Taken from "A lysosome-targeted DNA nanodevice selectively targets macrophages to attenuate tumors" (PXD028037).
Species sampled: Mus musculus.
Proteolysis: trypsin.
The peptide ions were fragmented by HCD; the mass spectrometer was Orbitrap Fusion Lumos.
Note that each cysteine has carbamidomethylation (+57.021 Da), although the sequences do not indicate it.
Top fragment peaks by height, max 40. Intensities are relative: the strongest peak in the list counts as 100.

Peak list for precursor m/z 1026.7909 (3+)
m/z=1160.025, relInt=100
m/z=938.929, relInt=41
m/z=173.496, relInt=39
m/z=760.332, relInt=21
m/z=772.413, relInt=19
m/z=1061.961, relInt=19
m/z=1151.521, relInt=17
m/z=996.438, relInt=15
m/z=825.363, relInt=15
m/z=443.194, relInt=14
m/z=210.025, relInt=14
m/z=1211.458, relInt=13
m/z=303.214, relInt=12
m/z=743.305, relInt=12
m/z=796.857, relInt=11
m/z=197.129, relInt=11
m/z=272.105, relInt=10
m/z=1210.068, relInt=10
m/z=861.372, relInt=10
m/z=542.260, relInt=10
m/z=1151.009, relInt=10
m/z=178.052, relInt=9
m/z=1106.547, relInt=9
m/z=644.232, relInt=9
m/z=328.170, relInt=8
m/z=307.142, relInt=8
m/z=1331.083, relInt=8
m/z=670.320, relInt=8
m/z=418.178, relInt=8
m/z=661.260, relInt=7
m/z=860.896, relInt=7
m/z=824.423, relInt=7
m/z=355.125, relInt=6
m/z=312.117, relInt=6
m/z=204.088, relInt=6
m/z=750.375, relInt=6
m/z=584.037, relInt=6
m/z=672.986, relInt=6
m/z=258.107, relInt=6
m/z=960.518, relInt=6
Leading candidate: MSAQENVPVMN[Deamidated]GVAGPDSEDYNPWADRK
ID confidence: good
Close rivals: none close
Mods: deamidation on N11
Elemental formula: C130H196N36O47S2
Precursor error: +0.4 ppm
Backbone bonds with an ion: 11 of 27
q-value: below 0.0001
Source protein: BAR/IMD domain-containing adapter protein 2 (Baiap2, Q8BKX1)
Protein positions: 291-318
Measured neutral mass: 3077.351 Da
Labelled peaks:
  303.214 y_2
  772.413 y_6
  796.857 y_13^2
  825.363 y_14^2
  860.896 y_15^2
  938.929 y_17^2
  996.438 y_18^2
  1061.961 y_19^2
  1160.025 y_21^2
  1331.083 y_24^2
  418.178 b_4
  661.260 b_6
  760.332 b_7
  1151.009 y_21-18^2
  1151.521 y_21-17^2
  272.105 b_3-18
  644.232 b_6-17
  743.305 b_7-17
  197.129 internal VP
  258.107 internal QE
  328.170 internal PVM
  443.194 internal PVMN[Deamidated]